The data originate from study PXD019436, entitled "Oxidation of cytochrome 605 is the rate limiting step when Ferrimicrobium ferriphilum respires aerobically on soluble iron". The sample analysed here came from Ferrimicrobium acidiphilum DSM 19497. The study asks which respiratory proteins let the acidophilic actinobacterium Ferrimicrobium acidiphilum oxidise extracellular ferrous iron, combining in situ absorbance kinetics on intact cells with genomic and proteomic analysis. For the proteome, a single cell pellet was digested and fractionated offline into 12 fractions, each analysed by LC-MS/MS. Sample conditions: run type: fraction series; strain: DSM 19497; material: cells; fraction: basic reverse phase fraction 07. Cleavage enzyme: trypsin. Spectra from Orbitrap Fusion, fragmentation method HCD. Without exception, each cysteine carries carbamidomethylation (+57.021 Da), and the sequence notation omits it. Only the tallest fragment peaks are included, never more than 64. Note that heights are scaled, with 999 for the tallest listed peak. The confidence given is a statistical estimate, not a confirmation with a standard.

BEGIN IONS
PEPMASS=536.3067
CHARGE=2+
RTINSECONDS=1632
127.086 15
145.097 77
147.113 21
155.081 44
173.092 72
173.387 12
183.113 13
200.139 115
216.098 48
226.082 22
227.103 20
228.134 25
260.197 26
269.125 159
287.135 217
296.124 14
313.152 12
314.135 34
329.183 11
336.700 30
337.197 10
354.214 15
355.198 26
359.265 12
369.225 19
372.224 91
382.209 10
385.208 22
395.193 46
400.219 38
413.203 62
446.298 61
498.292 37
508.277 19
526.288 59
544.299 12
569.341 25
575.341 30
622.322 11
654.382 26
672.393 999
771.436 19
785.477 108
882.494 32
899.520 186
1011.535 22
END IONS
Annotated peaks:
ion	m/z
y1 +K	147.113
y2 +L	260.197
y3 +V	359.265
y4 +S	446.298
y5 +E	575.341
y6 +P	672.393
y6(2+)	336.700
y7 +I	785.477
y8 +N	899.520
b2 +AT	173.092
b3 +N	287.135
b4 +I	400.219
y6-H2O	654.382
y8-NH3	882.494
b2-H2O	155.081
b3-H2O	269.125
b4-H2O	382.209
a2	145.097
a4	372.224
internal-NI-CO	200.139
internal-TN	216.098
internal-PE	227.103
internal-NI	228.134
internal-PES-H2O	296.124
internal-PES	314.135
internal-TNI	329.183
internal-PESV	413.203
internal-PESVL	526.288
Interpretation: ATNIPESVLK - 0.99
Elemental formula: C47H82N12O16
Precursor error: +1.6 ppm
Backbone bonds with an ion: 8 of 9
Order not fixed by the main ion series: A1-T2